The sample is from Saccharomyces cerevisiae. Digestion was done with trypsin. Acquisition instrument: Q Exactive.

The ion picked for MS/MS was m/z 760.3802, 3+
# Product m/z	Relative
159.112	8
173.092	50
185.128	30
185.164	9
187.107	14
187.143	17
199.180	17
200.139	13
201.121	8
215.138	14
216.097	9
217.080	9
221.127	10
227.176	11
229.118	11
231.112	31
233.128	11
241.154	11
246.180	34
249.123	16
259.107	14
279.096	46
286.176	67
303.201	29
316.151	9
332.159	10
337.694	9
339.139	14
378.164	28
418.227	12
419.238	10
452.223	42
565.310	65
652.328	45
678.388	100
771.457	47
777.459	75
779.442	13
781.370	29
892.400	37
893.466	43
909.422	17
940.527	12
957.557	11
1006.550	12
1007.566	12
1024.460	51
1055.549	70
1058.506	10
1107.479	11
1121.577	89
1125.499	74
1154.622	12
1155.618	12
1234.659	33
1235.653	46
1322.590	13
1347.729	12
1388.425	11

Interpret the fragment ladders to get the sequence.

The precursor's neutral mass is 2278.119 Da, given m/z 760.3802 and charge 3+.

The y series is read from the C-terminus and starts from water plus a proton (19.018):
y2 246.180: +227.162 = tentatively K + V, order unknown
y3 303.201: +57.021 = G
y4 418.227: +115.026 = possibly D
y6 652.328: +234.101 = tentatively A + Y, or F + S, or H + P, order unknown
y7 781.370: +129.042 = E
y8 909.422: +128.052 = Q
y9 1024.460: +115.038 = D
y10 1125.499: +101.039 = T
Remainder from the last y ion to MH+: 1153.63 = an open gap

From the N-terminus, the b series, with one proton (1.007) as its origin:
b? 339.139: +338.132 = an open gap
b? 452.223: +113.084 = L/I
b? 565.310: +113.087 = L/I
b? 678.388: +113.078 = L/I
b? 777.459: +99.071 = V
b? 940.527: +163.068 = Y
b? 1055.549: +115.022 = D
b? 1154.622: +99.073 = V

These singly charged ions give only part of the sequence: <gap 338.132>LLLVYDVTDQE<gap 234.101><gap 115.026>G<gap 227.162>. Leu and Ile weigh the same, so both are written L.

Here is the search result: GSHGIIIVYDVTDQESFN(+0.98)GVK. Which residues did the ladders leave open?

GSHG accounts for the 338.132 gap (calc. 338.134).
SF accounts for the 234.101 gap (calc. 234.100).
N(+0.98) accounts for the 115.026 gap (calc. 115.027).
VK accounts for the 227.162 gap (calc. 227.163).
Whole peptide: calculated 2278.112 Da, measured 2278.119.

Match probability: 99%
Ions assigned: 246.180 y2 +VK, 303.201 y3 +G, 418.227 y4 +N(+0.98), 652.328 y6 +SF, 781.370 y7 +E, 909.422 y8 +Q, 1024.460 y9 +D, 1125.499 y10 +T, 339.139 b4, 452.223 b5 +I, 565.310 b6 +I, 678.388 b7 +I, 777.459 b8 +V, 940.527 b9 +Y, 1055.549 b10 +D, 1154.622 b11 +V, 286.176 y3-17, 892.400 y8-17, 1107.479 y10-18, 1058.506 b20-17(2+), 199.180 internal II-28, 201.121 internal VT, 217.080 internal TD, 227.176 internal II, 279.096 internal YD, 316.151 internal DVT, 378.164 internal VYD, 1155.618 b11 iso1